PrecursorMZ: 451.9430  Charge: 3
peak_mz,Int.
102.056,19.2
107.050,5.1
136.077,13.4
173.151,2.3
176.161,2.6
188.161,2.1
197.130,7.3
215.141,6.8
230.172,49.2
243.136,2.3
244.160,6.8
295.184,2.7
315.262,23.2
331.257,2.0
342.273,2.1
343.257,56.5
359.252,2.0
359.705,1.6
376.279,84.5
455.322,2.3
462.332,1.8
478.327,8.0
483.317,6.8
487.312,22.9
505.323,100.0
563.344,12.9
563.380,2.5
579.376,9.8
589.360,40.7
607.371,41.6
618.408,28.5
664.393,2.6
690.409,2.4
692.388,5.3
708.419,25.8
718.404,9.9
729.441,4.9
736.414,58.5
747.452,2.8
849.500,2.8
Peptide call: (tmt)-IYTELEK(tmt)
ID confidence: very strong, 99%
Alternatives: -
Molecular formula: C57[13C]8H106N10[15N]2O18
Theoretical neutral mass: 1352.7957 Da
Matched intensity: 91%
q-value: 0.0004
Protein: 4-phytase (Dhaf_0453, B8G1Z7)
Position in protein: 477-483
Protein's organism: Desulfitobacterium hafniense
Measured neutral mass: 1352.807 Da
Residues whose order the peaks leave open: Y2-T3
Peak identities: 102.056 is imm. E, 136.077 is imm. Y, 215.141 is int(EL-CO), 230.172 is whole tag, 243.136 is int(EL), 244.160 is y2-H2O++, 315.262 is a1, 343.257 is b1, 359.252 is y1-NH3, 376.279 is y1, 478.327 is a2, 487.312 is y2-H2O, 505.323 is y2, 579.376 is a3, 589.360 is b3-H2O, 607.371 is b3, 618.408 is y3, 708.419 is a4, 718.404 is b4-H2O, 729.441 is y4-H2O, 736.414 is b4, 747.452 is y4, 849.500 is b5

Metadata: Derived from Desulfitobacterium hafniense DCB-2. The sample: strain: DCB-2; material: cells; extract: OFF-Gel peptide fraction; fraction: 02. Peptides were produced with trypsin as the protease. Fragmentation by HCD; spectra measured on Orbitrap Fusion Lumos.